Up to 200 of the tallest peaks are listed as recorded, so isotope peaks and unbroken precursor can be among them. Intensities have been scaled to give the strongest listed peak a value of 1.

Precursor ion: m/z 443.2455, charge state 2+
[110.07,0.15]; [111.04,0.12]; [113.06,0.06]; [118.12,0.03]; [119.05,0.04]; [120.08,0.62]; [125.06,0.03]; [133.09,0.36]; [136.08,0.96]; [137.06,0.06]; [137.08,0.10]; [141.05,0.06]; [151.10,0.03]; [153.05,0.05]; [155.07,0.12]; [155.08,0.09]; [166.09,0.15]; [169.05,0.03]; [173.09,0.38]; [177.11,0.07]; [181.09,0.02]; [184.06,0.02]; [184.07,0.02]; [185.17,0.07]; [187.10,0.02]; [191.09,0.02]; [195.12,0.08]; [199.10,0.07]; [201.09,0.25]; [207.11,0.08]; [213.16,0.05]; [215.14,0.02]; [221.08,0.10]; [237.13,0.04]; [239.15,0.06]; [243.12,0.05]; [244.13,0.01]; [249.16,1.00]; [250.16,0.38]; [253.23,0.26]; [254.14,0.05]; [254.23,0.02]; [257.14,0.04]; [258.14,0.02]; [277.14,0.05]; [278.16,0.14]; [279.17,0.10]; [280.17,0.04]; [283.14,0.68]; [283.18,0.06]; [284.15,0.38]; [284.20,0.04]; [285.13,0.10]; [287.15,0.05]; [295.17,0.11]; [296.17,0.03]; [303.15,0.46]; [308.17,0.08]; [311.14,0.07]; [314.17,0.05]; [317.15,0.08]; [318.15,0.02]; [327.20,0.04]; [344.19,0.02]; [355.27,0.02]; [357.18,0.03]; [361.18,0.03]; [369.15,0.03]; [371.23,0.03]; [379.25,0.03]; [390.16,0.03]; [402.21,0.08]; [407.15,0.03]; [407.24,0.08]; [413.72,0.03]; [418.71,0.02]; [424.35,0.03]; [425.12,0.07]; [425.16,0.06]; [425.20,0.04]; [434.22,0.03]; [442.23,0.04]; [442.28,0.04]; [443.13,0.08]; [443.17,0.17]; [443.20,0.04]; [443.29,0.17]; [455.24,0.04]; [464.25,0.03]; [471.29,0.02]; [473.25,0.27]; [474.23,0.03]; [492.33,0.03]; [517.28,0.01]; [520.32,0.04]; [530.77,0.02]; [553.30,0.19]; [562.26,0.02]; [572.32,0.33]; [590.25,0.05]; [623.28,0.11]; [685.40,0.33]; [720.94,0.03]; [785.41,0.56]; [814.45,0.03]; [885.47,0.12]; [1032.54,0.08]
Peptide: AEIVAVHF - 0.99
Mods: none | Formula: C42H64N10O11 | Theoretical neutral mass: 884.4756 Da | Explained intensity: 28% | Bonds covered: 7 of 7
Peak annotations: imm F 120.08, y2 303.15, a2 173.09, y6 685.40, y5 572.32, y4 473.25, b2 201.09, imm H 110.07, y1 166.09, y2-H2O 285.13, int AVH 308.17, y3 402.21, int VAVH 407.24, b3 314.17, y4-H2O 455.24, int IVA 284.20, y7 814.45

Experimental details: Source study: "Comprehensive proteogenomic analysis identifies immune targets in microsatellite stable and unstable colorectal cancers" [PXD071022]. The material is from Homo sapiens. Sample conditions: material: primary tumor tissue (sigmoid colon); clinical group: colon adenocarcinoma; extract: HLA class I peptides (W6/32 immunoprecipitation). The peptides were not produced by a protease digestion step. Data acquired on Orbitrap Ascend.